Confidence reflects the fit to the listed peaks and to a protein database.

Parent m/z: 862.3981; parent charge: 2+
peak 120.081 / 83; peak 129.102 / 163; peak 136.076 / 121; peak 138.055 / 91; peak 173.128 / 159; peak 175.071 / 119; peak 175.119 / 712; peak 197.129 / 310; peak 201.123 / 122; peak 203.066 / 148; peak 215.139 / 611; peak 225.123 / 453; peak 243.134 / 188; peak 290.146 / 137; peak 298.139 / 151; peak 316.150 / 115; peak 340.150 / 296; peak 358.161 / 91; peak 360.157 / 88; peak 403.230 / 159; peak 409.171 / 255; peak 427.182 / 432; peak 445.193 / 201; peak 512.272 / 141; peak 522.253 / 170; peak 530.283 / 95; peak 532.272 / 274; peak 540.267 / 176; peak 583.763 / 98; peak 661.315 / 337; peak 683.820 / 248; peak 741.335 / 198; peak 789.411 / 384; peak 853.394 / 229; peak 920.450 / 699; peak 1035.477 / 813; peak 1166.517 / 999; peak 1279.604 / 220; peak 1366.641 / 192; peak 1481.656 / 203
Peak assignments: [(175.119, "y1"), (290.146, "y2"), (403.230, "y3"), (532.272, "y4"), (661.315, "y5"), (789.411, "y6"), (920.450, "y7"), (1035.477, "y8"), (1166.517, "y9"), (583.763, "y9++"), (1279.604, "y10"), (1366.641, "y11"), (683.820, "y11++"), (1481.656, "y12"), (741.335, "y12++"), (243.134, "b2"), (358.161, "b3"), (445.193, "b4"), (225.123, "b2-H2O"), (340.150, "b3-H2O"), (427.182, "b4-H2O"), (540.267, "b5-H2O"), (215.139, "a2"), (853.394, "prec-H2O++"), (173.128, "internal SL-CO"), (175.071, "internal DS-CO"), (201.123, "internal SL"), (203.066, "internal DS"), (298.139, "internal LDS-H2O"), (316.150, "internal LDS"), (360.157, "internal LMD")]
Proposed sequence: ELDSLMDMKEELDR
Confidence: secure
PTMs: none; Formula: C70H118N18O28S2; Theoretical neutral mass: 1722.7804 Da; Matched intensity: 87%; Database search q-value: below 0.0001; Protein's organism: Dicentrarchus labrax; Neutral mass: 1722.782 Da

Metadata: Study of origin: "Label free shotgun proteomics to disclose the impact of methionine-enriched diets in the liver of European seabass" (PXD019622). Biological source: Dicentrarchus labrax. Experimental condition: material: liver; time: 85 days of feeding. The digest was prepared with trypsin. Instrument | Q Exactive.